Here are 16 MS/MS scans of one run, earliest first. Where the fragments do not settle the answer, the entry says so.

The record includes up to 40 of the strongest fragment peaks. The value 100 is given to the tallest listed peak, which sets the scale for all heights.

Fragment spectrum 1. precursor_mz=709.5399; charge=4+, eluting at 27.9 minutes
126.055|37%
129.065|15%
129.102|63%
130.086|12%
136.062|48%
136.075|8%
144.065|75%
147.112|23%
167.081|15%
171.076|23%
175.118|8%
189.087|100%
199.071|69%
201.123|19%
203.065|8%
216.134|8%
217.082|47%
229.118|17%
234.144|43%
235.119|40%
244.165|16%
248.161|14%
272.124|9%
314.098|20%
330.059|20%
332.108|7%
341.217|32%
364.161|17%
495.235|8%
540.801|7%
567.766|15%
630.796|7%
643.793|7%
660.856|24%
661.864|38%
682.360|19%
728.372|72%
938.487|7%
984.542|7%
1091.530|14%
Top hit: DTDSTGSPDRDGM[Oxidation]QPS[Phospho]PHEPPYHSK selected as M+1 0.50 / DTDSTGS[Phospho]PDRDGM[Oxidation]QPSPHEPPYHSK selected as M+1 0.35
The site of the modification is ambiguous.
Peaks accounted for, assuming the first:
- a2+, 189.087
- y6+, 728.372
- b2-H2O+, 199.071
- y1-H2O+, 129.102
- b2+, 217.082
- y2+, 234.144
- PH internal, 235.119
- y1+, 147.112
- b3-H2O+, 314.098
- PHE internal, 364.161
- y9+, 1091.530
- y1-NH3+, 130.086
- PPYH internal, 495.235
- y2-H2O+, 216.134
- DS internal, 203.065
- Y immonium, 136.075
- b3+, 332.108

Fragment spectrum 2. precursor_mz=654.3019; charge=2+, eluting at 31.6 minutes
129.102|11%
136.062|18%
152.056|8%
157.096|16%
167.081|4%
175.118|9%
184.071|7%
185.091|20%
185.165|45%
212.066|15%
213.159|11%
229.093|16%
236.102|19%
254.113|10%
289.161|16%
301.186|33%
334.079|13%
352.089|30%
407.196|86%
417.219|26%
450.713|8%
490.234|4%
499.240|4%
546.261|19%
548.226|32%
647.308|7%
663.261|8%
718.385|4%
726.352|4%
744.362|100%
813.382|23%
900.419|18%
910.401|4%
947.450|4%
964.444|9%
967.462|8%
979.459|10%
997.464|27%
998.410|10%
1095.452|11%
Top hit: IVPSS[Phospho]PTEQGGR 0.98
Calculated mass: 1306.5918 Da; Precursor mass error: -2.0 ppm; Bonds covered: 7 of 11
Peaks accounted for:
- y7+, 744.362
- y8-H3PO4++, 407.196
- a2+, 185.165
- y10++, 548.226
- PSS[Phospho] internal, 352.089
- y10-H3PO4+, 997.464
- y4+, 417.219
- y8-H3PO4+, 813.382
- PS internal, 185.091
- y5+, 546.261
- y9-H3PO4+, 900.419
- y3+, 289.161
- PS-CO internal, 157.096
- PSS[Phospho]-H2O internal, 334.079
- b2+, 213.159
- y10+, 1095.452
- y1+, 175.118
- y9-H3PO4++, 450.713
- y6+, 647.308
- y7-H2O+, 726.352
- PS-H2O internal, 167.081
- y10-H3PO4++, 499.240

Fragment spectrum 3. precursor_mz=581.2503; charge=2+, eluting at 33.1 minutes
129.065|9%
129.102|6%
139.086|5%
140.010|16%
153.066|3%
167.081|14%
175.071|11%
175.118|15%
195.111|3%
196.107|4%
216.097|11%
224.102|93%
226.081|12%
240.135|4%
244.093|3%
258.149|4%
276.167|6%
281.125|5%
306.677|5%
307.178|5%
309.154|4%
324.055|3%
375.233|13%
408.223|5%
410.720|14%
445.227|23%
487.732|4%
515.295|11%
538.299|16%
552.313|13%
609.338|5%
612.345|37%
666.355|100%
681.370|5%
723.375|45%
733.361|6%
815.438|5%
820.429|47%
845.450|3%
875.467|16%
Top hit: SSS[Phospho]PGGAYVTR 0.99
Calculated mass: 1160.4863 Da; Precursor mass error: -0.2 ppm; Bonds covered: 9 of 10
Peaks accounted for:
- y6+, 666.355
- y8+, 820.429
- y7+, 723.375
- y9-H3PO4++, 445.227
- y4+, 538.299
- y1+, 175.118
- y8++, 410.720
- y3+, 375.233
- b2+, 175.071
- GA internal, 129.065
- y2+, 276.167
- y5+, 609.338
- b3-H3PO4+, 244.093
- b3-H2O+, 324.055

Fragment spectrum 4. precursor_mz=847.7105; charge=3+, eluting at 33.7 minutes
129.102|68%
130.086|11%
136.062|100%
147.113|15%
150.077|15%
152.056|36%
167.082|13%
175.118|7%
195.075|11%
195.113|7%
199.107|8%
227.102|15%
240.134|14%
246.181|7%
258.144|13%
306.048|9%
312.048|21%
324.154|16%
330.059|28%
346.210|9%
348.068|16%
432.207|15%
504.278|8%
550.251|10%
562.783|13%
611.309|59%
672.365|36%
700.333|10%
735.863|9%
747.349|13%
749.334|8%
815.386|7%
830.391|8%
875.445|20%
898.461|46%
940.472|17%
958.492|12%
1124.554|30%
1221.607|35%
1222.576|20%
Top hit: KTS[Phospho]N[Deamidated]S[Phospho]VEKTPSPPEPEPAGTAQK 0.40 / KTSNSVEKT[Phospho]PS[Phospho]PPEPEPAGTAQK selected as M+1 0.10 / KTSNS[Phospho]VEKT[Phospho]PSPPEPEPAGTAQK selected as M+1 0.05 / KTS[Phospho]NSVEKT[Phospho]PSPPEPEPAGTAQK selected as M+1 0.05
Peaks accounted for, assuming the first:
- y1-H2O+, 129.102
- y12++, 611.309
- y9+, 898.461
- y7+, 672.365
- y12+, 1221.607
- y11+, 1124.554
- PPE internal, 324.154
- y1+, 147.113
- y2-NH3+, 258.144
- y11++, 562.783
- y1-NH3+, 130.086
- PPEPE internal, 550.251
- y3+, 346.210
- y5+, 504.278

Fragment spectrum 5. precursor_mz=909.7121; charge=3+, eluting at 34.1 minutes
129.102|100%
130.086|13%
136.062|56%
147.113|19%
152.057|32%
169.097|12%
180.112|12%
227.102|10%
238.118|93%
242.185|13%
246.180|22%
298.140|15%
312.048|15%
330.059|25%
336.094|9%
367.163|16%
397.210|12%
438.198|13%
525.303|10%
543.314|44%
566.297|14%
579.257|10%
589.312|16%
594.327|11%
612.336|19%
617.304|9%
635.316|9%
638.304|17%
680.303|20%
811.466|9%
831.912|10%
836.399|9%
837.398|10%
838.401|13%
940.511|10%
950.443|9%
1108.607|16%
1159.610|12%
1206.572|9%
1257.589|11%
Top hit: KLS[Phospho]S[Phospho]ERPSSDGEGGVENGVTTC[Carbamidomethyl]NGK selected as M+2 0.20 / KLS[Phospho]SERPSS[Phospho]DGEGGVENGVTTC[Carbamidomethyl]NGK selected as M+2 0.15 / KLS[Phospho]SERPS[Phospho]SDGEGGVENGVTTC[Carbamidomethyl]NGK selected as M+2 0.15 / KLSS[Phospho]ERPSS[Phospho]DGEGGVENGVTTC[Carbamidomethyl]NGK selected as M+2 0.15
The site of the modification is ambiguous.
Peaks accounted for, assuming the first:
- y1-H2O+, 129.102
- y6+, 680.303
- y1+, 147.113
- y1-NH3+, 130.086
- b2+, 242.185
- y8+ 2nd isotope, 838.401
- y5+, 579.257
- y8+ isotope, 837.398
- y9+, 950.443
- y8+, 836.399

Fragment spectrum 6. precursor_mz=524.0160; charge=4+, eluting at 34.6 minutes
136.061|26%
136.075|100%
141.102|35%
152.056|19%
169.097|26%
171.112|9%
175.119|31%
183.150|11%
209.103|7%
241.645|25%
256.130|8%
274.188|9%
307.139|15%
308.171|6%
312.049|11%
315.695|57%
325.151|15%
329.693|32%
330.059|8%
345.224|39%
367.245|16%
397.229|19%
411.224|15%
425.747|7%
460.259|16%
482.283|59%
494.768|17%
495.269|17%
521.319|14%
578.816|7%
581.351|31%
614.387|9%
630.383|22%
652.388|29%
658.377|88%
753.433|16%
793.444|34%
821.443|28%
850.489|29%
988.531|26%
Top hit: PIRPGHYPASS[Phospho]PTAVHAVR 0.95 / PIRPGHYPAS[Phospho]SPTAVHAVR 0.05
The site of the modification is ambiguous.
Calculated mass: 2092.0368 Da; Precursor mass error: -0.9 ppm; Bonds covered: 13 of 18
Peaks accounted for, assuming the first:
- Y immonium, 136.075
- b6+, 658.377
- y4+, 482.283
- y3+, 345.224
- PA-CO internal, 141.102
- a7+, 793.444
- b6++, 329.693
- y5+, 581.351
- y1+, 175.119
- y6+, 652.388
- y8+, 850.489
- b7+, 821.443
- PA internal, 169.097
- y4++, 241.645
- a6+, 630.383
- b9++, 495.269
- b3+, 367.245
- y7+, 753.433
- y9-H3PO4++, 460.259
- b7++, 411.224
- b5+, 521.319
- a2+, 183.150
- y2+, 274.188
- AV internal, 171.112
- PAS internal, 256.130
- HA internal, 209.103
- y8++, 425.747
- AVH internal, 308.171

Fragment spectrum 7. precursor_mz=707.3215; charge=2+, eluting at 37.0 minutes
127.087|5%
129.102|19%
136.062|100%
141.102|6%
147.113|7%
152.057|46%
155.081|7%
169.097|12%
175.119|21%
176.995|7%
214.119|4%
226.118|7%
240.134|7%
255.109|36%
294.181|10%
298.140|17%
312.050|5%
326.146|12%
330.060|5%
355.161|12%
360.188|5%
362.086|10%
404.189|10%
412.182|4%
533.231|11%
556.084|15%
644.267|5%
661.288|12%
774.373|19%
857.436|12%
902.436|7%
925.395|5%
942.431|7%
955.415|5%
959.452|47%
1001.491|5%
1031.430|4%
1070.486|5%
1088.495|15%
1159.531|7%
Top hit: [Carbamyl]-GGPAEGQLQENDR 0.90
Calculated mass: 1412.6280 Da; Precursor mass error: +0.3 ppm; Bonds covered: 9 of 12
Peaks accounted for:
- y8+, 959.452
- b3+, 255.109
- y1+, 175.119
- y6+, 774.373
- PAE internal, 298.140
- y9+, 1088.495
- b4+, 326.146
- y5+, 661.288
- GPAE internal, 355.161
- y4+, 533.231
- y3+, 404.189
- y7+, 902.436
- GPA internal, 226.118
- y10+, 1159.531
- y8-NH3+, 942.431
- y5-NH3+, 644.267
- y9-H2O+, 1070.486

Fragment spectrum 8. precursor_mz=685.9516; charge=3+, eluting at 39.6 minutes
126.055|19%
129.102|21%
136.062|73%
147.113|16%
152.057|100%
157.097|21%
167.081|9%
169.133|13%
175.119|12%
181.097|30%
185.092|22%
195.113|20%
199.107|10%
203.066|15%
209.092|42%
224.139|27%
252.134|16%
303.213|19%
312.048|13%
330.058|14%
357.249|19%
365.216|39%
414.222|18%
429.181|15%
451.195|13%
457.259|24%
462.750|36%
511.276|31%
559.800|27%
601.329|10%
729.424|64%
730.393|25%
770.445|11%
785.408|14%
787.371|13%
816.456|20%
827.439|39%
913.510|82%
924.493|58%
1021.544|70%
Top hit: TS[Phospho]SKES[Phospho]S[Phospho]PVPSPTLDRK 0.25 / TSS[Phospho]KES[Phospho]S[Phospho]PVPSPTLDRK 0.20 / TS[Phospho]S[Phospho]KESS[Phospho]PVPSPTLDRK 0.10 / T[Phospho]SSKES[Phospho]S[Phospho]PVPSPTLDRK 0.10
The site of the modification is ambiguous.
Peaks accounted for, assuming the first:
- y8+, 913.510
- y6+, 729.424
- y6++, 365.216
- y8++, 457.259
- y1-H2O+, 129.102
- y7+, 816.456
- y2+, 303.213
- y1+, 147.113

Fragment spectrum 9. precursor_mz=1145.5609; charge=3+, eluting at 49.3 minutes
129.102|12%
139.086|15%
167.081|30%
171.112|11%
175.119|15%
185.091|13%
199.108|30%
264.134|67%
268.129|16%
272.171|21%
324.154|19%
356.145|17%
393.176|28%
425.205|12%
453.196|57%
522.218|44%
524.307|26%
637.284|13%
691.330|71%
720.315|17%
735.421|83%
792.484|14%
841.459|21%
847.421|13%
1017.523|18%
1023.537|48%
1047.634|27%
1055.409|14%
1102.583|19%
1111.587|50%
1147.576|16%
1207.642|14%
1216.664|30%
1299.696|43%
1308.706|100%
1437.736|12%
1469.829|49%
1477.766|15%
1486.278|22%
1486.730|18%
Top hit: TPSPPEEPSPLPS[Phospho]PTASPN[Deamidated]HTLAPASPAPVRPR selected as M+1 0.90
Calculated mass: 3432.6715 Da; Bonds covered: 7 of 32
Peaks accounted for:
- y14++, 735.421
- PPEE internal, 453.196
- y14+, 1469.829
- y26-H3PO4++, 1299.696
- b2+, 199.108
- y10++, 524.307
- y2+, 272.171
- y16++, 841.459
- PPE internal, 324.154
- y22-H3PO4++, 1102.583
- PEE internal, 356.145
- b7-H2O+, 720.315
- b3-H2O+, 268.129
- y1+, 175.119
- y7+, 792.484
- y24-H3PO4++, 1207.642
- PSPPEE internal, 637.284
- a2+, 171.112

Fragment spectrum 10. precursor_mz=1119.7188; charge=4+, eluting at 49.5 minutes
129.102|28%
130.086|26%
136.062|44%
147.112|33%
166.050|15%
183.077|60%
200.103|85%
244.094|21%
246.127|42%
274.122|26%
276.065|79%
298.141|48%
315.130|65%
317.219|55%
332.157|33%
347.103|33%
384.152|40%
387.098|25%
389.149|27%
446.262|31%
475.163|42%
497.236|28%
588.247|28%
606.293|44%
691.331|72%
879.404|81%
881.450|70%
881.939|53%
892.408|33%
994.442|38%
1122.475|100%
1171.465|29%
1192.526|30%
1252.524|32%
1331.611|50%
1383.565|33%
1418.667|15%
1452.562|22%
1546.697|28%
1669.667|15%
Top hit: AQDC[Carbamidomethyl]ISQGPSPTPTHGYAHQPPLMHS[Phospho]ESMEEDC[Carbamidomethyl]LC[Carbamidomethyl]EGLK selected as M+1 0.45 / AQDC[Carbamidomethyl]ISQGPSPTPTHGYAHQPPLMHSES[Phospho]MEEDC[Carbamidomethyl]LC[Carbamidomethyl]EGLK selected as M+1 0.45
The site of the modification is ambiguous.
Peaks accounted for, assuming the first:
- y19-H3PO4++, 1122.475
- b2+, 200.103
- y7+, 879.404
- DC[Carbamidomethyl] internal, 276.065
- b3+, 315.130
- b2-NH3+, 183.077
- y3+, 317.219
- y5+, 606.293
- C[Carbamidomethyl]I-CO internal, 246.127
- b4+, 475.163
- y8+, 994.442
- C[Carbamidomethyl]EG internal, 347.103
- y11+, 1383.565
- y1+, 147.112
- y10+, 1252.524
- y4+, 446.262
- y19++, 1171.465
- y1-H2O+, 129.102
- b5+, 588.247
- DC[Carbamidomethyl]I internal, 389.149
- C[Carbamidomethyl]I internal, 274.122
- y1-NH3+, 130.086
- QD internal, 244.094

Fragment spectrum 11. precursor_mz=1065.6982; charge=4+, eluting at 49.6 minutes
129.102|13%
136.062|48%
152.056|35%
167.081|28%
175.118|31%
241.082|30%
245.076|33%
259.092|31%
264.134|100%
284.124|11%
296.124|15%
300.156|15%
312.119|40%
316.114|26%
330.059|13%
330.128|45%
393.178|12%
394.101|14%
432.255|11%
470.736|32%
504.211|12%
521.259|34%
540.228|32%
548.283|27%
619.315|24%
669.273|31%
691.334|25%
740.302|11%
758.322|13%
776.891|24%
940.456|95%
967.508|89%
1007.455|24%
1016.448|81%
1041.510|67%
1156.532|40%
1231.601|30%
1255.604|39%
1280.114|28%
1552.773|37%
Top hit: EEALDEAEEPES[Phospho]PPPPPRS[Phospho]PS[Phospho]PEPTVVDTPSHASQSAR 0.75
Peaks accounted for:
- y9+, 940.456
- y10+, 1041.510
- b3+, 330.128
- y11+, 1156.532
- b3-H2O+, 312.119
- y12+, 1255.604
- y15+, 1552.773
- y10++, 521.259
- DE internal, 245.076
- b5-H2O+, 540.228
- y9++, 470.736
- b6-H2O+, 669.273
- y1+, 175.118
- b2+, 259.092
- b2-H2O+, 241.082
- y24-H3PO4++, 1280.114
- y5+, 548.283
- DEA internal, 316.114
- y15++, 776.891
- y6+, 619.315
- ALD internal, 300.156
- PES[Phospho] internal, 394.101
- b7+, 758.322
- b7-H2O+, 740.302

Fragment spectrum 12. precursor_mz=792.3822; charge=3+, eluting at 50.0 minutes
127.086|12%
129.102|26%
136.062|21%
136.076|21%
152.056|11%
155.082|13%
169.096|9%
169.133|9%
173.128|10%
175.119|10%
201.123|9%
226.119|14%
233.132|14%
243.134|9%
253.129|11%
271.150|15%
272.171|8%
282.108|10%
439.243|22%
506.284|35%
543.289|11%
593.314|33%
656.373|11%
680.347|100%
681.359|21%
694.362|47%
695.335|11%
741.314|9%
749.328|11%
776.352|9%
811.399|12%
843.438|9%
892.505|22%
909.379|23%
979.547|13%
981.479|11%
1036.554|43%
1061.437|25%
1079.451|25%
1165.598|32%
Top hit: RNS[Phospho]VGSLDSTIEGSVISSPRPH 0.90 / RNSVGS[Phospho]LDSTIEGSVISSPRPH 0.10
The site of the modification is ambiguous.
Calculated mass: 2374.1278 Da; Precursor mass error: -1.3 ppm; Bonds covered: 9 of 21
Peaks accounted for, assuming the first:
- y6+, 680.347
- y10+, 1036.554
- y4+, 506.284
- y5+, 593.314
- y11+, 1165.598
- b10-H2O+, 1079.451
- b8+, 909.379
- y8+, 892.505
- b4-H3PO4+, 439.243
- y13-H2O++, 681.359
- b2+, 271.150
- b8-H3PO4+, 811.399
- y2+, 253.129
- SL-CO internal, 173.128
- SL internal, 201.123
- IE internal, 243.134
- b7-H2O+, 776.352

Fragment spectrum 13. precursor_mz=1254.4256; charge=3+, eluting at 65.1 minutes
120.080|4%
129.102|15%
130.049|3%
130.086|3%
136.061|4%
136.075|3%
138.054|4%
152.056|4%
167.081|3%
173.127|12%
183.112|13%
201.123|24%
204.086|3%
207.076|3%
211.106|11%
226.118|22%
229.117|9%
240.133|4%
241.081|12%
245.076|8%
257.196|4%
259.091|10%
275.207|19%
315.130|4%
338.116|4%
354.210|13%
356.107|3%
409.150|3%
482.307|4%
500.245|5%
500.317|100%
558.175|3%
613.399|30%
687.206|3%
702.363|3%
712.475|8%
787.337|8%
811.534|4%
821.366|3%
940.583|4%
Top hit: EVEEDS[Phospho]EDEEMS[Phospho]EDEDDS[Phospho]S[Phospho]GEEEVVIPQKK 0.45
Peaks accounted for:
- y4+, 500.317
- y5+, 613.399
- a2+, 201.123
- PQ internal, 226.118
- y2+, 275.207
- y1-H2O+, 129.102
- PQK internal, 354.210
- EE-H2O internal, 241.081
- b2-H2O+, 211.106
- EE internal, 259.091
- b2+, 229.117
- ED internal, 245.076
- y6+, 712.475
- y8+, 940.583
- y7+, 811.534
- y2-H2O+, 257.196
- y4-H2O+, 482.307
- y1-NH3+, 130.086

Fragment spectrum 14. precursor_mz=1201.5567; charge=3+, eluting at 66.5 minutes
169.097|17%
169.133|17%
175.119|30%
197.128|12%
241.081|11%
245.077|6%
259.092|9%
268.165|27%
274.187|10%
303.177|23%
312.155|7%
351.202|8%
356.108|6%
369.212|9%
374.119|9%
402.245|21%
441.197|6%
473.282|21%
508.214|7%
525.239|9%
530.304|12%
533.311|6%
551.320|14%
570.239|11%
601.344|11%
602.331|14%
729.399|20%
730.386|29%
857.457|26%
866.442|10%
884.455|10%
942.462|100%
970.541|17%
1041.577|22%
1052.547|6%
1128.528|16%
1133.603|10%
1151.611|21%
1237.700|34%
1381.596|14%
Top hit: GPSPLVTM[Oxidation]T[Phospho]PAVPAVTPVDEESSDGEPDQEAVQR selected as M+1 0.20 / GPSPLVTMT[Phospho]PAVP[Oxidation]AVTPVDEESSDGEPDQEAVQR selected as M+1 0.15 / GPSPLVTMT[Phospho]PAVPAVTP[Oxidation]VDEESSDGEPDQEAVQR selected as M+1 0.15 / GPSPLVTM[Oxidation]TPAVPAVTPVDEES[Phospho]SDGEPDQEAVQR selected as M+1 0.10
The site of the modification is ambiguous.
Peaks accounted for, assuming the first:
- y8+, 942.462
- y1+, 175.119
- y6+, 730.386
- PAV internal, 268.165
- y2+, 303.177
- y4+, 473.282
- y3+, 402.245
- VP-CO internal, 169.133
- PA internal, 169.097
- y10+, 1128.528
- y5+, 602.331
- b6+, 551.320
- VP internal, 197.128
- PVDEE internal, 570.239
- EE-H2O internal, 241.081
- PAVT internal, 369.212
- EE internal, 259.092
- DEE internal, 374.119
- PVD internal, 312.155
- DEE-H2O internal, 356.108
- b6-H2O+, 533.311
- DE internal, 245.077
- PVDE internal, 441.197

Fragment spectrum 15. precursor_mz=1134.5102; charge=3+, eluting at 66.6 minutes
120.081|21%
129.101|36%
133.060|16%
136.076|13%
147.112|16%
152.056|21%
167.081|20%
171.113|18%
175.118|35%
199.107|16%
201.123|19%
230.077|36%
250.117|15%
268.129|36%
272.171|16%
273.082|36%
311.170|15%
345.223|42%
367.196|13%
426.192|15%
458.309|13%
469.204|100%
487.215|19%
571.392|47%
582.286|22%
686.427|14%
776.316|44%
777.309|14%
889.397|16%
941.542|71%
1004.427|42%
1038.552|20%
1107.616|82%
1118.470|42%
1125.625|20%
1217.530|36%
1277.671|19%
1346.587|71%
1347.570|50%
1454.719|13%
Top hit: RDTSSNDIN[Deamidated]GGVEPT[Phospho]PSTVS[Phospho]TPSPSADLLGLR 0.90
Calculated mass: 3400.5073 Da; Precursor mass error: +0.4 ppm; Bonds covered: 13 of 31
Peaks accounted for:
- y11-H2O+, 1107.616
- y9+, 941.542
- b13+, 1346.587
- y5+, 571.392
- b7+, 776.316
- y3+, 345.223
- b9+, 1004.427
- b11+, 1118.470
- b12+, 1217.530
- ND internal, 230.077
- y1+, 175.118
- y11+, 1125.625
- TV internal, 201.123
- LG internal, 171.113
- b8+, 889.397
- TP internal, 199.107
- y6+, 686.427
- y4+, 458.309

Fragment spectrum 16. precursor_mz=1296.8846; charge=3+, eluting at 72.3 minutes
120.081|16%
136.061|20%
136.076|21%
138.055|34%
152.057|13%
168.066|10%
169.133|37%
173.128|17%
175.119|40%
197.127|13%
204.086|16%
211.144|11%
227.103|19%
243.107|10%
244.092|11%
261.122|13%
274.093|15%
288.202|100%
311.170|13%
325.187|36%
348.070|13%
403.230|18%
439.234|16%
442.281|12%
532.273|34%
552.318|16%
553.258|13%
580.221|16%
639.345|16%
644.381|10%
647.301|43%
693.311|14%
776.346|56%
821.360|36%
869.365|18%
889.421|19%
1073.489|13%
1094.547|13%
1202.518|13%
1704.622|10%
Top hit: SLPVQNLSQSLSNSFNSSYMSSDNES[Phospho]DIEDEDLR selected as M+1 0.85
Calculated mass: 3886.6364 Da; Bonds covered: 8 of 33
Peaks accounted for:
- y2+, 288.202
- y6+, 776.346
- y5+, 647.301
- y1+, 175.119
- PV-CO internal, 169.133
- PVQ internal, 325.187
- y4+, 532.273
- Y immonium, 136.076
- y7+, 889.421
- y3+, 403.230
- a2+, 173.128
- b6+, 639.345
- PVQNL internal, 552.318
- F immonium, 120.081
- y9-H3PO4+, 1073.489
- y10-H3PO4+, 1202.518
- PV internal, 197.127
- LP internal, 211.144
- NE internal, 244.092
- QN internal, 243.107

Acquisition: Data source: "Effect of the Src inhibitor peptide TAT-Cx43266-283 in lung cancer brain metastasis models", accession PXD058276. The sample analysed here came from Mus musculus. Sample conditions: extract: phosphopeptides (titanium dioxide enrichment). Proteins were digested with trypsin. Measurements were performed with Q Exactive as the instrument.